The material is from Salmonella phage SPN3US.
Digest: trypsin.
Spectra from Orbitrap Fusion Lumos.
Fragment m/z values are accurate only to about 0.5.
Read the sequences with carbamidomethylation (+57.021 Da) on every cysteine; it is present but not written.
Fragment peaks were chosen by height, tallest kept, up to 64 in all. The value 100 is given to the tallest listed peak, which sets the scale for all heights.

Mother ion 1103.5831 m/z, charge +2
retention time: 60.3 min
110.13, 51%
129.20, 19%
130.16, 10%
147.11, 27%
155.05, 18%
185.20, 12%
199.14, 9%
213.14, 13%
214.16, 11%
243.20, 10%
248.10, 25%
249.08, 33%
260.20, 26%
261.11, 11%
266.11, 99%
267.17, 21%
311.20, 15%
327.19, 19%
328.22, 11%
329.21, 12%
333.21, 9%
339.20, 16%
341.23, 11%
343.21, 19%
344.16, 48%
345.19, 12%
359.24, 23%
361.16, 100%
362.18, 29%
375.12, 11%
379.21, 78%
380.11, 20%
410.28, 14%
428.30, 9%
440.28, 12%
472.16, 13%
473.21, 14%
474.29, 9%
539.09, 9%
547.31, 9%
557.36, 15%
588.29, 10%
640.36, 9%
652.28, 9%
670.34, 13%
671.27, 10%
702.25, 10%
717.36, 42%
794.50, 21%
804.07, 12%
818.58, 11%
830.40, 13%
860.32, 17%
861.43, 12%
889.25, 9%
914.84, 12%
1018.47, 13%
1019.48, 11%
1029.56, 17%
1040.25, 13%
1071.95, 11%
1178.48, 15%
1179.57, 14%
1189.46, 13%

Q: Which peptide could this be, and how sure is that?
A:
#1 HQLPAGITAECPTQTEIVLK: 0.99

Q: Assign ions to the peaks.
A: 147.11 = y1 +K; 260.20 = y2 +L; 359.24 = y3 +V; 266.11 = b2 +HQ; 379.21 = b3 +L; 547.31 = b5 +PA; 717.36 = b7 +GI; 818.58 = b8 +T; 1018.47 = b10 +AE; 1178.48 = b11 +C; 243.20 = y2-NH3; 341.23 = y3-H2O; 248.10 = b2-H2O; 249.08 = b2-NH3; 361.16 = b3-H2O; 830.40 = y7 or y15++; 380.11 = b3 iso1; 1019.48 = b10 iso1

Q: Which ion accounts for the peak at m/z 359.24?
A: The identity of the m/z 359.24 peak is y3: the last 3 residues (VLK), charge 1+.